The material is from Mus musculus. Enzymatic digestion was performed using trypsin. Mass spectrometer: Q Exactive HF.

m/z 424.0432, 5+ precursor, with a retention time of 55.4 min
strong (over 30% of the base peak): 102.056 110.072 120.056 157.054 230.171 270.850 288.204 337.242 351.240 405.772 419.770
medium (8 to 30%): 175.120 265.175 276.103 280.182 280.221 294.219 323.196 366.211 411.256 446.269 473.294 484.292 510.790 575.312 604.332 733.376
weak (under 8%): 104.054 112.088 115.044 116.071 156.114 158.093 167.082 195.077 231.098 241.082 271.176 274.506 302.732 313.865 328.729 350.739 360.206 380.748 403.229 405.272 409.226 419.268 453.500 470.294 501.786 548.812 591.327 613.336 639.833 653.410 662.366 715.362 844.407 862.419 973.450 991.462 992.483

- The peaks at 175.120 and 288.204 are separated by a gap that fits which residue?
  gap=113.084; residue=leucine or isoleucine (L/I); residue mass=113.084

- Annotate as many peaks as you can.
  175.120: y1 | 288.204: y2 | 403.229: y3 | 380.748: y4^2 | 446.269: y5^2 | 510.790: y6^2 | 575.312: y7^2 | 639.833: y8^2 | 294.219: b1^2 | 351.240: b2^2 | 419.770: b3^2 | 280.182: b3^3 | 484.292: b4^2 | 323.196: b4^3 | 548.812: b5^2 | 366.211: b5^3 | 613.336: b6^2 | 409.226: b6^3 | 158.093: y1-NH3 | 271.176: y2-NH3 | 501.786: y6-H2O^2 | 411.256: b3-NH3^2 | 604.332: b6-H2O^2 | 473.294: int(K[TMT6plex]D) | 733.376: int(EMK[TMT6plex]D) | 102.056: immonium E | 104.054: immonium M | 110.072: immonium H | 112.088: immonium R-NH3 | 230.171: whole tag

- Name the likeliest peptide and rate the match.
  [TMT6plex]-K[TMT6plex]NHEEEMK[TMT6plex]DLR - 0.99